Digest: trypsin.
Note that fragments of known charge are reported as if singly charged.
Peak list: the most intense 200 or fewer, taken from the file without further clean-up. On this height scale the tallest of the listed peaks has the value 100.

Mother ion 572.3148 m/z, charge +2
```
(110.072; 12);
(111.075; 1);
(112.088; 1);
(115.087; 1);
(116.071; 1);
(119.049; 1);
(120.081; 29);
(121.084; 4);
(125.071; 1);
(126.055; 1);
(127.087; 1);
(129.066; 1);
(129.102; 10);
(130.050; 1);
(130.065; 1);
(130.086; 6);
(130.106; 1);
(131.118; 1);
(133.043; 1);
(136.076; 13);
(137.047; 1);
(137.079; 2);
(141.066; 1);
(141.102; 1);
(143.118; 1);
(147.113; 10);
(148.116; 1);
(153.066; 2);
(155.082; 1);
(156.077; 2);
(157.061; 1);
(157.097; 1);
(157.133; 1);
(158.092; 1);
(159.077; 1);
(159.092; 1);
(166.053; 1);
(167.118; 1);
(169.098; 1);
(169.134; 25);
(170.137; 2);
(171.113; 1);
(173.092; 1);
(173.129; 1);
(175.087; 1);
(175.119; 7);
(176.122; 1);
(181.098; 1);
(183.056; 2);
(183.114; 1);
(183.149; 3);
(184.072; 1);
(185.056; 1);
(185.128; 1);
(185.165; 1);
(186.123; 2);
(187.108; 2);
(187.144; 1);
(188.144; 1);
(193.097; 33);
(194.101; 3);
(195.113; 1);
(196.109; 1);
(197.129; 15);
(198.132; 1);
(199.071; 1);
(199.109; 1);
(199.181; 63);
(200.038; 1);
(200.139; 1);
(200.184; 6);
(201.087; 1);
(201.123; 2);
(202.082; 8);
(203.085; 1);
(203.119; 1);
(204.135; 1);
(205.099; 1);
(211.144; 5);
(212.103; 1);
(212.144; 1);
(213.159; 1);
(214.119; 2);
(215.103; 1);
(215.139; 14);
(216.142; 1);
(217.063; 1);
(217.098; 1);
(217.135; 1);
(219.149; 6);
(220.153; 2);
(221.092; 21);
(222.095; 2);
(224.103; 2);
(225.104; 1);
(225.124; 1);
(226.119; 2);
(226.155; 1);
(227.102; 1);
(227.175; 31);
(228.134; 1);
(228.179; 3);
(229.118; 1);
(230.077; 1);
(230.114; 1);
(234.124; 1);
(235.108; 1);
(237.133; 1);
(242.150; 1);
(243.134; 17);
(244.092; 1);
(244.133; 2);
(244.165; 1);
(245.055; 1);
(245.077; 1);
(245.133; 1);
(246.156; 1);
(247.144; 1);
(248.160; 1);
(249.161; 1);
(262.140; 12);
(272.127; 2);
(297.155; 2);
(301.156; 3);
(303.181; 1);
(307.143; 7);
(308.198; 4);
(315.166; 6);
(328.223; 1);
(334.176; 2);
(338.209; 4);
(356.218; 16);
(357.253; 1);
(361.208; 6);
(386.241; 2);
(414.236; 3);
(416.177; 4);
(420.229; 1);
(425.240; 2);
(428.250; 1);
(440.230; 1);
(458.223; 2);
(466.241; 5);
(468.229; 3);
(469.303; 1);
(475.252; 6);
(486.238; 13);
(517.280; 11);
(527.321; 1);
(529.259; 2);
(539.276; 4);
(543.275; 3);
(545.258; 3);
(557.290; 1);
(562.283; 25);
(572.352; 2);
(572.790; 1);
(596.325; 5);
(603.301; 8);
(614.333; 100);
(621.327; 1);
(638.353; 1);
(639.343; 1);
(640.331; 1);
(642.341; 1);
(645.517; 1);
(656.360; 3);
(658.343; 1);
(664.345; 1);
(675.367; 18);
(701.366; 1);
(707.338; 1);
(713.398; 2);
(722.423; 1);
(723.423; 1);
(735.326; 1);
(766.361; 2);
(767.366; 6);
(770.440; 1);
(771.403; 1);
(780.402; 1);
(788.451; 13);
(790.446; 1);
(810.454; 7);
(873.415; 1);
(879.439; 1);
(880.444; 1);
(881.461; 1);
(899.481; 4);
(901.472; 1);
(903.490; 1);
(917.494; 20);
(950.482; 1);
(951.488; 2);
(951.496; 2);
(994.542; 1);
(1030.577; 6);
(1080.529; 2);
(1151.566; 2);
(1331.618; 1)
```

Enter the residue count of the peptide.
Residue count: 10.

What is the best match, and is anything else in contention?
  GYLPVPPIC(+57.02)K (0.99)

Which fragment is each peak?
129.102 (y1-H2O); 130.086 (y1-NH3); 133.043 (immonium C(cam)); 136.076 (immonium Y); 137.079 (immonium Y iso1); 147.113 (y1); 148.116 (y1 iso1); 193.097 (a2); 194.101 (a2 iso1); 221.092 (b2); 222.095 (b2 iso1); 307.143 (y2); 308.198 (int PPI); 334.176 (b3); 420.229 (y3); 468.229 (int PPIC(+57.02)); 517.280 (y4); 614.333 (y5); 664.345 (int PVPPIC(+57.02)); 713.398 (y6); 810.454 (y7)

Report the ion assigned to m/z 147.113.
The signal at m/z 147.113 corresponds to y1, namely the last residue (K), charge 1+.